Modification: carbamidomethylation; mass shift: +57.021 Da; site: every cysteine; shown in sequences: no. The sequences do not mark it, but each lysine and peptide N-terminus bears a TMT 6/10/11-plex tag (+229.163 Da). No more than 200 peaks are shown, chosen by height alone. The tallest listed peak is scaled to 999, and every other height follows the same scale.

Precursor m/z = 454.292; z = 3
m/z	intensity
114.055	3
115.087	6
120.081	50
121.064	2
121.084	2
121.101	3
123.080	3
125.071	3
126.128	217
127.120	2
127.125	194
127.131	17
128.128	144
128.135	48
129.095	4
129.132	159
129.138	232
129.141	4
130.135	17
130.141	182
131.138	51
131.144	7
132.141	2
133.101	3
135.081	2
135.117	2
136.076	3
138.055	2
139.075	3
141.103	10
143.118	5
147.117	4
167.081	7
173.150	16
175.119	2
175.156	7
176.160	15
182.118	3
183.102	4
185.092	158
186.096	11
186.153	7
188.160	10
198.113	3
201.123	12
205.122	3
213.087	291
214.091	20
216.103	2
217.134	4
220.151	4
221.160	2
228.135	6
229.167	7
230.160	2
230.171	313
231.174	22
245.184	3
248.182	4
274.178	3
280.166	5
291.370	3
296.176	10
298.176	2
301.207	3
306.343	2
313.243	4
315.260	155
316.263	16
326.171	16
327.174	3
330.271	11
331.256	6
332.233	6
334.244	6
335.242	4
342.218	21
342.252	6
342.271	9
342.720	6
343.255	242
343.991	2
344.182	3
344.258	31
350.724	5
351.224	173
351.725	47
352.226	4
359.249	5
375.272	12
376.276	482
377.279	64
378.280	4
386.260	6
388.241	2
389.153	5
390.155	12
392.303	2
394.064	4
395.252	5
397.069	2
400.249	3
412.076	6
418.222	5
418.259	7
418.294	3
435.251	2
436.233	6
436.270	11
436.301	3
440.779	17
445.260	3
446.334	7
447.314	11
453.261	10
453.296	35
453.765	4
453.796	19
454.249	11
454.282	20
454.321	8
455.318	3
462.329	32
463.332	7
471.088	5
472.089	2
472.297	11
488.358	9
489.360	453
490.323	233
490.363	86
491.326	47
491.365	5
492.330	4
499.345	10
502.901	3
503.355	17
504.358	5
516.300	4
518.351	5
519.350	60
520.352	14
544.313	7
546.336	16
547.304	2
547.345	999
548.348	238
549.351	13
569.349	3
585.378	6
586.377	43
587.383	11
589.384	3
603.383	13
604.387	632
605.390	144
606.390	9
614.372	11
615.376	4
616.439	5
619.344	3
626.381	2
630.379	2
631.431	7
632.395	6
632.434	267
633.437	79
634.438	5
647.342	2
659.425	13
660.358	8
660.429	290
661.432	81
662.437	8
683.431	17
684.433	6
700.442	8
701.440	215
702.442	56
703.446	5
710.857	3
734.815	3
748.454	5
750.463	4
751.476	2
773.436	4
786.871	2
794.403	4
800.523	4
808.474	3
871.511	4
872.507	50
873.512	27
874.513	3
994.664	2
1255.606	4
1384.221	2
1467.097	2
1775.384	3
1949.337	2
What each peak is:
y1+ +K	376.276
y2+ +L	489.360
y2++	245.184
y3+ +D	604.387
y4+ +P	701.440
y4++	351.224
b1+ +I	343.255
b2+ +F	490.323
b3+ +G	547.345
b4+ +L	660.429
b6+ +PD	872.507
y1-NH3+	359.249
y3-H2O+	586.377
y4-H2O+	683.431
y4-H2O++	342.218
a1+	315.260
a2+	462.329
a3+	519.350
a4+	632.434
int(PD-CO)	185.092
int(PD)	213.087
int(LPD)	326.171
imm. F	120.081
tag ion	230.171
tag reporter	126.128
tag reporter	127.120
tag reporter	127.125
tag reporter	127.131
tag reporter	128.128
tag reporter	128.135
tag reporter	129.132
tag reporter	129.138
tag reporter	129.141
tag reporter	130.135
tag reporter	130.141
tag reporter	131.138
tag reporter	131.144
imm. F M+1	121.084
tag reporter M+1	132.141
int(PD-CO) M+1	186.096
int(PD) M+1	214.091
tag ion M+1	231.174
a1+ M+1	316.263
int(LPD) M+1	327.174
y4-H2O++ M+1	342.720
b1+ M+1	344.258
y4++ M+1	351.725
y4++ M+2	352.226
y1+ M+1	377.279
y1+ M+2	378.280
a2+ M+1	463.332
y2+ M+1	490.363
b2+ M+1	491.326
y2+ M+2	491.365
b2+ M+2	492.330
a3+ M+1	520.352
b3+ M+1	548.348
b3+ M+2	549.351
y3-H2O+ M+1	587.383
y3+ M+1	605.390
y3+ M+2	606.390
a4+ M+1	633.437
a4+ M+2	634.438
b4+ M+1	661.432
b4+ M+2	662.437
y4-H2O+ M+1	684.433
y4+ M+1	702.442
y4+ M+2	703.446
b6+ M+1	873.512
b6+ M+2	874.513
Rank 1: IFGLPDLK, 99%
PTMs: only the fixed ones | Calculated mass: 1359.8532 Da | Share of listed intensity explained: 91% | Taxon: Synechococcus elongatus

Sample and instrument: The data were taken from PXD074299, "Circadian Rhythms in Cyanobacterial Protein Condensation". The sample was taken from Synechococcus elongatus PCC 7942 = FACHB-805. Recorded for this sample: strain: PCC 7942; time: dusk; extract: soluble supernatant fraction. Enzyme used for proteolysis: trypsin. Acquisition: HCD on Orbitrap Fusion Lumos.